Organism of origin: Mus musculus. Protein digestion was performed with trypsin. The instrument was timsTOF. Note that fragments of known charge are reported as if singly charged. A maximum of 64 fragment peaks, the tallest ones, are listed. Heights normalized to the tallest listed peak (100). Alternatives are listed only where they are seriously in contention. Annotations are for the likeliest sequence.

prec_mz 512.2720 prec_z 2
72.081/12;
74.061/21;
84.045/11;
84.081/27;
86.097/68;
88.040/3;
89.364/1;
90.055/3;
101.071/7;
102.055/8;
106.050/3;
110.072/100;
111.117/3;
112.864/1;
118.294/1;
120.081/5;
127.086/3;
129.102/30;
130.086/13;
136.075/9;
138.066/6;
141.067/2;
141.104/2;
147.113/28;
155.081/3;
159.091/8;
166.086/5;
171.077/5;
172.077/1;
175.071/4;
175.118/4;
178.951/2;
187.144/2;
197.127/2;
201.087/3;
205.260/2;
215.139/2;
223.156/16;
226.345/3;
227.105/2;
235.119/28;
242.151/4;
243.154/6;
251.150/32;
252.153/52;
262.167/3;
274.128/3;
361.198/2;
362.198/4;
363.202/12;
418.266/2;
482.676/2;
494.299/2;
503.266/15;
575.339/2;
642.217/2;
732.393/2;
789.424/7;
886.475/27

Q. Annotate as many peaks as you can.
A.
147.113	y1+ +K
418.266	y4+ +GTL
789.424	y7+ +GWQ
886.475	y8+ +P
235.119	b2+ +HP
129.102	y1-H2O+
130.086	y1-NH3+
274.128	b3-H2O+
503.266	prec-H2O++
127.086	internal-PG-CO
155.081	internal-PG
187.144	internal-TL-CO
197.127	internal-TL-H2O
215.139	internal-TL
74.061	Imm-T
84.045	Imm-Q-NH3
84.081	Imm-K-NH3
86.097	Imm-L/I
101.071	Imm-Q
110.072	Imm-H
159.091	Imm-W

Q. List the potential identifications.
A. HPGWQGTLK [near certain]

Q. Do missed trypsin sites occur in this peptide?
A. No, none.